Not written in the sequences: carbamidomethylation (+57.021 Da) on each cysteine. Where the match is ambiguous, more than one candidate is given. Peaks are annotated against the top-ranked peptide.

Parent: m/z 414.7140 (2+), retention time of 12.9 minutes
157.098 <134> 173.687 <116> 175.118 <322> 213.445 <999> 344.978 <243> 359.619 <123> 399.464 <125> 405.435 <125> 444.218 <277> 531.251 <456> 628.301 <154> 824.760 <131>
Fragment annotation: {"175.12": "y1", "444.22": "y4", "531.25": "y5", "628.30": "y6"}
Suggested sequence: LSPSGPDR
Est. probability: 0.99
Calculated monoisotopic mass: 827.4137 Da | Mass error: -0.3 ppm | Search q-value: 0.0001 | Organism: Mycobacterium tuberculosis | Precursor neutral mass: 827.413 Da | Order not fixed by the main ion series: L1-S2, G5-D7

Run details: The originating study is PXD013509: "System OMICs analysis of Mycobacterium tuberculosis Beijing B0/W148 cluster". Derived from Mycobacterium tuberculosis. Sample details: material: cells; medium: Middlebrook 7H9 with OADC; extract: whole-cell lysate, in-gel trypsin digest. Enzymatic digestion was performed using trypsin. Acquired on Q Exactive.